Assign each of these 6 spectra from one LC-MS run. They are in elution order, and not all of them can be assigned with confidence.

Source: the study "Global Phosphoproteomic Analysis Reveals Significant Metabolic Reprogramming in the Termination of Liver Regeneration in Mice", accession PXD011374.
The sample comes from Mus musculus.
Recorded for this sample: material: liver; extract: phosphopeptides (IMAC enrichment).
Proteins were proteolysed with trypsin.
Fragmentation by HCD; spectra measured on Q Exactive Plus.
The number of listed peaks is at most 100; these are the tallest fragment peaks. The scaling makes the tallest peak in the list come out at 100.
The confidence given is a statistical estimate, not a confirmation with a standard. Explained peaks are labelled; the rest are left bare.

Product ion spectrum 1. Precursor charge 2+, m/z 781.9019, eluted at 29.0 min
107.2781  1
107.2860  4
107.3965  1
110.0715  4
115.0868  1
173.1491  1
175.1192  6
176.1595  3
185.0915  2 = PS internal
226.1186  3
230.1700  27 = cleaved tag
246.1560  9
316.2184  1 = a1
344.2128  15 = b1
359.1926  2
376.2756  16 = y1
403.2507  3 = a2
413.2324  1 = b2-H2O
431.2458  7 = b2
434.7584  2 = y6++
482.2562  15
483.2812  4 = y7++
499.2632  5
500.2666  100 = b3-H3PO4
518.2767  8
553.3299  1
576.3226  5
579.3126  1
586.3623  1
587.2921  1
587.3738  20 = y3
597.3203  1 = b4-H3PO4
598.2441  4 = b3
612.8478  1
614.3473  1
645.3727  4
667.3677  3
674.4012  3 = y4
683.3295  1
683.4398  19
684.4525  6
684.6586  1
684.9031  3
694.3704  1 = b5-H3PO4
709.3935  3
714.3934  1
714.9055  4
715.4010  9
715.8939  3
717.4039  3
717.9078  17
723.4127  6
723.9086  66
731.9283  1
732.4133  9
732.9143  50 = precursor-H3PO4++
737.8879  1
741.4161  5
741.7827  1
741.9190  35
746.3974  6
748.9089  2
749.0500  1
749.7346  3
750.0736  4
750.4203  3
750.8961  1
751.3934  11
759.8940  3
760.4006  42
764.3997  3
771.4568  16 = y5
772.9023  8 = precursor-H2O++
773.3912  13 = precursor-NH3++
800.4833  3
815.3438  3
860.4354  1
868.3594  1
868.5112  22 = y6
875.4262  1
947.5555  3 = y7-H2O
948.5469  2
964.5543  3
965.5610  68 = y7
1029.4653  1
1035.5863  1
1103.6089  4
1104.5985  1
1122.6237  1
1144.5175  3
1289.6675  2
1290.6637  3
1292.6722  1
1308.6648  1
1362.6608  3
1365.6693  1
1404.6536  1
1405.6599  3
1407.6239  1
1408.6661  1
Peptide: [+229.1629]-NSS[+79.9663]PPPSPNK[+229.1629]
Match probability: 0.99
Error: -0.9 ppm | Stretches of unproven order: P8-N9

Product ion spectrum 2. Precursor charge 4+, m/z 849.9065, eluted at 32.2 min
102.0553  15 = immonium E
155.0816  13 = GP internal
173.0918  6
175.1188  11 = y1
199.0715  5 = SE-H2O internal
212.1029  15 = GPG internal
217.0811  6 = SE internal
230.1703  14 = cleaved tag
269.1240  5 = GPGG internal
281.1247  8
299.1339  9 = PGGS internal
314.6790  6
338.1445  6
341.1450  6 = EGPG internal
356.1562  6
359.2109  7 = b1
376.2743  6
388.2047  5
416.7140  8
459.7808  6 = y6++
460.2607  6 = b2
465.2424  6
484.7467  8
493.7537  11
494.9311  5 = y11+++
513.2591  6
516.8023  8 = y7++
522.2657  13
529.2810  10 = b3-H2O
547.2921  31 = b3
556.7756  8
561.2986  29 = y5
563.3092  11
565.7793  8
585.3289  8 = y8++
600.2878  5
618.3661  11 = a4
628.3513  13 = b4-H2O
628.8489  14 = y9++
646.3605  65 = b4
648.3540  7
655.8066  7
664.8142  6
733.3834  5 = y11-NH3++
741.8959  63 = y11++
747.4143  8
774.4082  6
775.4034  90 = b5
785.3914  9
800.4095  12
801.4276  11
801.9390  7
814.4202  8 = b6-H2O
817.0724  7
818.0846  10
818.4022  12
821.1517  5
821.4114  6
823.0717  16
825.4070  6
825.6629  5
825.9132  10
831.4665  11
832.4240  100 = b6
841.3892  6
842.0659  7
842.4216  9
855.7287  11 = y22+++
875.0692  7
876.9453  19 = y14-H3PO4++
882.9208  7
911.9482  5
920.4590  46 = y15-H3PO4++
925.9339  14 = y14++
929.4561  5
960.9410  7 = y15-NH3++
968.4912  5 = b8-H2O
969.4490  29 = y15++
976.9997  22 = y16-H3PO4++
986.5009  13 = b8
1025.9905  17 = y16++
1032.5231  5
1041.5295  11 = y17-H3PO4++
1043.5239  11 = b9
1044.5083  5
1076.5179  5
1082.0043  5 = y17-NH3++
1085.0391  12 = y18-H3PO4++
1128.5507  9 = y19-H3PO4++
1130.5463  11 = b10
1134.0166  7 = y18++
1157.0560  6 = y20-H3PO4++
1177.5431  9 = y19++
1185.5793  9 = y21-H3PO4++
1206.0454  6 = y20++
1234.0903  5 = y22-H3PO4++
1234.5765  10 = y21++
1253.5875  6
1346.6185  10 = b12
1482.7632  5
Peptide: [+229.1629]-ETSVEGPGGSSELSSNS[+79.9663]PESHNK[+229.1629]PTTSR
Match probability: 0.80
Could also be: [+229.1629]-ETSVEGPGGSSELSS[+79.9663]NSPESHNK[+229.1629]PTTSR, 0.20

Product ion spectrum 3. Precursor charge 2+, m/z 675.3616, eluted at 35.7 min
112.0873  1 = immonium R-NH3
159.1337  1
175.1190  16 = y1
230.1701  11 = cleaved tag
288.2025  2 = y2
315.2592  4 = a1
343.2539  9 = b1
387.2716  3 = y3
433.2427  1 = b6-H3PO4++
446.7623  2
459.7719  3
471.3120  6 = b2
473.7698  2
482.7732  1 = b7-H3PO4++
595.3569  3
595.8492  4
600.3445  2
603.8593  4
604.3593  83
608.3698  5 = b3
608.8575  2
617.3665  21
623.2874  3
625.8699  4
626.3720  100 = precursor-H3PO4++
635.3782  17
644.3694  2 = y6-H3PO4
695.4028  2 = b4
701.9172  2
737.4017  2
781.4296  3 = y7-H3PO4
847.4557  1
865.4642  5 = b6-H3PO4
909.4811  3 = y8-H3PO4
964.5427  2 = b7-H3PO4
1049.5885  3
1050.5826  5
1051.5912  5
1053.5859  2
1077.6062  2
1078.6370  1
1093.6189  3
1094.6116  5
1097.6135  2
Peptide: [+229.1629]-LQHSTS[+79.9663]VLR
Match probability: 0.65
Could also be: [+229.1629]-LQHST[+79.9663]SVLR, 0.30

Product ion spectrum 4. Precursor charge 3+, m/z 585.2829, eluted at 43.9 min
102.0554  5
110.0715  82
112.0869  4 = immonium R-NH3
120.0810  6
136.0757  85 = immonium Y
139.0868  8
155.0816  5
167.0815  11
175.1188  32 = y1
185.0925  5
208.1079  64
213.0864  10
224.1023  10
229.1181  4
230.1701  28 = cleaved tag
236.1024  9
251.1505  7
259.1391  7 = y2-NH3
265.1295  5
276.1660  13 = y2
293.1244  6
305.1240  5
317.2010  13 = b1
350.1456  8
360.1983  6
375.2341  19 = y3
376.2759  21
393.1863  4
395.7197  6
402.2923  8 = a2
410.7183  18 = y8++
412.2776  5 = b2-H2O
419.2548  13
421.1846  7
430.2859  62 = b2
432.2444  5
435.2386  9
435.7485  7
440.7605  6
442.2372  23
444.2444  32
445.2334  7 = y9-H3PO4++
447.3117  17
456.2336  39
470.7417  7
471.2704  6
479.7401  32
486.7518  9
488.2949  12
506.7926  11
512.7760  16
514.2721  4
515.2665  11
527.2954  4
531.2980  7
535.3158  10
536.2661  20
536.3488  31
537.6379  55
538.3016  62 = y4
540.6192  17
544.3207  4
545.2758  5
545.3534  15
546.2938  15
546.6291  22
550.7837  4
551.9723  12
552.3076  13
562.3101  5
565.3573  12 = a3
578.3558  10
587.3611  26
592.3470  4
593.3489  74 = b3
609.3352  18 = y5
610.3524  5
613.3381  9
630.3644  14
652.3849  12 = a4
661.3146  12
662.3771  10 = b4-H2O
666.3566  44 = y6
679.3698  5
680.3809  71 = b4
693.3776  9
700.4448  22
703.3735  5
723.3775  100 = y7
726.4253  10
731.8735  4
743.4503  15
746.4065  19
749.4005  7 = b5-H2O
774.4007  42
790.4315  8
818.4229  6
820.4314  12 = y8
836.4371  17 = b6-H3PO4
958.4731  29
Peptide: [+229.1629]-SLYSSS[+79.9663]PGGAYVTR
Match probability: 0.85
Could also be: [+229.1629]-SLYSS[+79.9663]SPGGAYVTR, 0.15
Error: -1.0 ppm | Stretches of unproven order: S5-S6

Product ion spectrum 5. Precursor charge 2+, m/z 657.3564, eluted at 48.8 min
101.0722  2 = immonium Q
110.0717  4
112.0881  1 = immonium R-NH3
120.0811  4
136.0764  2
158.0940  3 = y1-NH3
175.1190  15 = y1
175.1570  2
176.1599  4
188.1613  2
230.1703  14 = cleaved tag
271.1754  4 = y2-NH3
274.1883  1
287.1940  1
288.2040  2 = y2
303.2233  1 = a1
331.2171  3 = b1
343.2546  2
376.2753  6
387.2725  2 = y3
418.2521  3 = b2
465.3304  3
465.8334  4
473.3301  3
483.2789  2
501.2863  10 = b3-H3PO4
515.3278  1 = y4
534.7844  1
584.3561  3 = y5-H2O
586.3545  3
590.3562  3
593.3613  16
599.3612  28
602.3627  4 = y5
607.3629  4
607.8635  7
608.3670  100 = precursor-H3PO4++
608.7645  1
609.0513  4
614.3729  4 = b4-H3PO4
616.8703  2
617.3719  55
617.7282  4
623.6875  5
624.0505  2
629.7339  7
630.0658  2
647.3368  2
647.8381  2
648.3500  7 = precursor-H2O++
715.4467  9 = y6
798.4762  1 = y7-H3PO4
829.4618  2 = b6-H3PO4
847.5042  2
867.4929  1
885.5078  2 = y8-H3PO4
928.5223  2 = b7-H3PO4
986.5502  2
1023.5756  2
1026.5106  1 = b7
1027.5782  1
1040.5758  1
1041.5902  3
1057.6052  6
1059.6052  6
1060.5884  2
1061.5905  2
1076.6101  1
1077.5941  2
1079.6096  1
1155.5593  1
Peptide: [+229.1629]-TST[+79.9663]LSQVLR
Match probability: 0.95
Error: +2.1 ppm | Stretches of unproven order: none

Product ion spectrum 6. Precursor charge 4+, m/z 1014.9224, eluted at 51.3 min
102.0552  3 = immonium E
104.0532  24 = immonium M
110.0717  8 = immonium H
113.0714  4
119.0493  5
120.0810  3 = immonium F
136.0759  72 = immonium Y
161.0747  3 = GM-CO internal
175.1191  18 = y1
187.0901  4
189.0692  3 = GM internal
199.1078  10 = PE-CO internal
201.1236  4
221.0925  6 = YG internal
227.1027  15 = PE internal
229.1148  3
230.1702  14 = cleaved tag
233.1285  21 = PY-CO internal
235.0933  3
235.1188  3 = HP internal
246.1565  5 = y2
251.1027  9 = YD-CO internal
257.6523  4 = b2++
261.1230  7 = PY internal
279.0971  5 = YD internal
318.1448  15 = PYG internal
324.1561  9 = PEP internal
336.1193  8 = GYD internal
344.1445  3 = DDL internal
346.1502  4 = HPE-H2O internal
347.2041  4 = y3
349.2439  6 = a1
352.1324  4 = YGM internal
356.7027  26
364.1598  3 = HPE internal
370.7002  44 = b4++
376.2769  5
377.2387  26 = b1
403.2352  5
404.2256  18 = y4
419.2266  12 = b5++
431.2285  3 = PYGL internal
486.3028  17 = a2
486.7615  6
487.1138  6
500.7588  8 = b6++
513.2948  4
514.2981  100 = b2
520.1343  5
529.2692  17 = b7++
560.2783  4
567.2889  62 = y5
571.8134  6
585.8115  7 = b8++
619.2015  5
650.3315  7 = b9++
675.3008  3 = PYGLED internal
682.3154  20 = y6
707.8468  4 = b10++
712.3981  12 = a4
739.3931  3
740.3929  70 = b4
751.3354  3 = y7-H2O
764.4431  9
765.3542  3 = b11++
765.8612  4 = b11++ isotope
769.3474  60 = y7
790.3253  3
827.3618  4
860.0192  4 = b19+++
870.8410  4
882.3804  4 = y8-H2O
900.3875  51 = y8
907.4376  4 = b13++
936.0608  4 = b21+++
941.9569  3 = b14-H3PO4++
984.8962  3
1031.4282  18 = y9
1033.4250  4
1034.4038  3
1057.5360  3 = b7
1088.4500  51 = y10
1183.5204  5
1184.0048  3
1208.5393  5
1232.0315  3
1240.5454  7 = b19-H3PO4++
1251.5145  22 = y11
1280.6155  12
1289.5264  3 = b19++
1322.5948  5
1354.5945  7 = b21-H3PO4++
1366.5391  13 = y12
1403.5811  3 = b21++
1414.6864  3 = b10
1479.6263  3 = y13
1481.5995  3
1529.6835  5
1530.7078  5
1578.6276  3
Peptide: [+229.1629]-FHPEPYGLEDDQRS[+79.9663]M[+15.9949]GYDDLDYGMMSDYGTAR
Match probability: 0.98
Error: +1.9 ppm | Stretches of unproven order: P3-E4, Q12-R13, S14-D19